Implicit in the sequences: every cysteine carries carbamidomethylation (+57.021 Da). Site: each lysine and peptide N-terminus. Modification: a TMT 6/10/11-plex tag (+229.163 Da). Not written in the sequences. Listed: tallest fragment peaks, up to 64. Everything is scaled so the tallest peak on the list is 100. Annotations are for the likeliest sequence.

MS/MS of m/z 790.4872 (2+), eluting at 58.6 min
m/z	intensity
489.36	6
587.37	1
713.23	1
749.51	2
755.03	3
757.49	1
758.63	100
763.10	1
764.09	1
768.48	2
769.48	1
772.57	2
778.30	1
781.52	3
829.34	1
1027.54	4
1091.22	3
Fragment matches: 489.36 = y2 +LK; 781.52 = precursor-H2O++
Interpretation: KLEM[+15.9949]DLK [possible, 55%]; else KEIM[+15.9949]DLK [unlikely, 25%]; else KEDM[+15.9949]LLK [unlikely, 10%]
Different peptides fit this precursor.

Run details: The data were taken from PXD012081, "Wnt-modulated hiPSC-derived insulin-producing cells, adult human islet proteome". Species sampled: Homo sapiens. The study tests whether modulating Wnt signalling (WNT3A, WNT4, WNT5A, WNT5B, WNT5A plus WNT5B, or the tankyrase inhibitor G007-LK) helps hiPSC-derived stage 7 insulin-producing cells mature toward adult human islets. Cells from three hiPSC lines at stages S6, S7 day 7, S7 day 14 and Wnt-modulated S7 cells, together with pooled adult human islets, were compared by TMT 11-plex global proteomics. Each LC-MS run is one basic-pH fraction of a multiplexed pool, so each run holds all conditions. Experimental condition: run type: fraction series; material: hiPSC-derived pancreatic endocrine cells and adult pancreatic islets (mixed in TMT pool); extract: basic pH reversed-phase peptide fraction. The digest was prepared with trypsin. Which instrument and fragmentation? Orbitrap Fusion and CID. Fragment tolerance: 0.5 m/z.